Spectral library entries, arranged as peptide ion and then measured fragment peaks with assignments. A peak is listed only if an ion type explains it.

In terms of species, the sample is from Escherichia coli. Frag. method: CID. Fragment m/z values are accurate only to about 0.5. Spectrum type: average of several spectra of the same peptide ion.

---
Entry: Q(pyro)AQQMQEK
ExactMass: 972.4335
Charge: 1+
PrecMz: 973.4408
m_z: [311.20,387.30,421.30,439.20,440.20,535.30,536.20,570.30,571.30,663.40,809.40,827.20,828.30,955.50,956.50]
relInt: [20,12,8,82,11,22,4,100,9,9,8,39,13,26,53]
ion: ["b3","y3-NH3","b4-H2O","b4","b4 M+1","y4","y4 M+1","b5","b5 M+1","y5","b7-H2O","b7","b7 M+1","parent-H2O","parent-NH3"]
Estimated probability: 99%

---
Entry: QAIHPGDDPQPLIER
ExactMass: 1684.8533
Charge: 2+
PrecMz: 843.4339
m_z: [432.40,450.30,618.90,627.40,687.60,701.40,702.30,719.50,816.30,817.30,834.60,852.50,967.60,968.50,1042.50,1236.60,1237.60,1373.60,1494.70,1511.90]
relInt: [10,6,7,5,18,10,14,5,34,100,23,11,27,11,3,55,25,4,4,4]
ion: ["b4-H2O","b4","y11²⁺","y5","y12²⁺","b7-H2O","b7-NH3","b7","b8-H2O","b8-NH3","parent-H2O²⁺","y7","y8","y8 M+1","b10-NH3","y11","y11 M+1","y12","b14-NH3","b14"]
Estimated probability: 99%

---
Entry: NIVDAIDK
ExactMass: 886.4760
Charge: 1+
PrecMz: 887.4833
m_z: [375.30,376.30,414.20,446.30,447.40,513.20,514.20,561.30,562.30,598.30,626.30,627.40,660.40,661.50,741.30,870.50]
relInt: [11,2,10,34,5,37,15,19,7,9,27,5,20,6,15,100]
ion: ["y3","y3 M+1","a4","y4","y4 M+1","b5","b5 M+1","y5","y5 M+1","a6","b6","b6 M+1","y6","y6 M+1","b7","parent-NH3"]
Estimated probability: 99%

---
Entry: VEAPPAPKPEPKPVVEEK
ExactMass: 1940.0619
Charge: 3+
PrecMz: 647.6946
m_z: [229.10,258.10,276.20,300.10,463.20,548.30,571.90,576.50,689.00,700.30,701.30,719.50,773.10,812.40,821.70,833.70,848.00,857.10,1016.40,1017.40]
relInt: [6,2,4,3,11,100,76,2,4,7,3,4,36,4,75,10,3,51,5,3]
ion: ["b2","y2-H2O","y2","b3","y8²⁺","y15³⁺ or b11-H2O²⁺","y16³⁺","y10²⁺","y12²⁺","y6","y6 M+1","b14²⁺","y14²⁺","y15-H2O²⁺","y15²⁺","b16²⁺","y16-H2O²⁺","y16²⁺","b10","b10 M+1"]
Estimated probability: 99%

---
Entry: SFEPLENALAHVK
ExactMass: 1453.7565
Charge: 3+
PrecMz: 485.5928
m_z: [207.10,235.10,364.20,454.30,455.30,546.40,567.30,568.40,602.00,610.90,684.50]
relInt: [18,12,4,4,1,85,3,1,64,100,3]
ion: ["a2","b2","b3","y4","y4 M+1","y10²⁺","y5","y5 M+1","y11-H2O²⁺","y11²⁺","y12²⁺"]
Estimated probability: 99%

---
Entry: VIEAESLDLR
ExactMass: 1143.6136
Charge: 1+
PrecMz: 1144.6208
m_z: [603.30,604.40,803.30,804.40,1126.50]
relInt: [60,13,100,30,56]
ion: ["y5","y5 M+1","y7","y7 M+1","parent-H2O"]
Estimated probability: 99%